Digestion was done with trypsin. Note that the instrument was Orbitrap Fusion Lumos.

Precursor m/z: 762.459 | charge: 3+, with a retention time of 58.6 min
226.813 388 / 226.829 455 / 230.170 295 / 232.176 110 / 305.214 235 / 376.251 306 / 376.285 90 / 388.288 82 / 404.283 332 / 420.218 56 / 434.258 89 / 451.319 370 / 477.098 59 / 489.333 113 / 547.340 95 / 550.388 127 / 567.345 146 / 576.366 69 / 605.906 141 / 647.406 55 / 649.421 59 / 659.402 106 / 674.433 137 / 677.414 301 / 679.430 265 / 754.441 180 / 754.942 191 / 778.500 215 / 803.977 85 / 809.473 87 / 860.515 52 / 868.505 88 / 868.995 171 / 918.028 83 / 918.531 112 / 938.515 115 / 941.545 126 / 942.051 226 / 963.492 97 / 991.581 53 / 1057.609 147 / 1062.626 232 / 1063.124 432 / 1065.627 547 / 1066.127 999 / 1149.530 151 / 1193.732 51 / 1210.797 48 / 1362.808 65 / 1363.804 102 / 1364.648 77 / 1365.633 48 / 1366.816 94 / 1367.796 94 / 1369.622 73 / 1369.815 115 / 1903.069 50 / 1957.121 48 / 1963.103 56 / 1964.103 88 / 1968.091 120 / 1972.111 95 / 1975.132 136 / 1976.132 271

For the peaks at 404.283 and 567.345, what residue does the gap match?
Spacing 163.062 -> tyrosine (Y), residue mass 163.063.

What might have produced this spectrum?
1. [TMTpro]-VYLEEHK[TMTpro]VEVK[TMTpro] 99%

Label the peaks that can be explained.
{"tag ion": 305.21, "a1": 376.29, "b1": 404.28, "y1": 451.32, "y2": 550.39, "b2": 567.35, "y5 2+": 605.91, "y6 2+": 674.43, "y3": 679.43, "b7 2+": 754.44, "b7 2+ isotope": 754.94, "y4": 778.50, "b8 2+": 803.98, "b4": 809.47, "b9 2+": 868.51, "b10 2+": 918.03, "b10 2+ isotope": 918.53, "b5": 938.52, "y10 2+": 941.55, "y10 2+ isotope": 942.05, "y5": 1210.80}

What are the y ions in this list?
y1, y2, y3, y4, y5, y6 and y10.

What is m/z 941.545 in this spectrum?
The m/z 941.545 peak is y10 2+, meaning the last 10 residues (YLEEHKVEVK), charge 2+.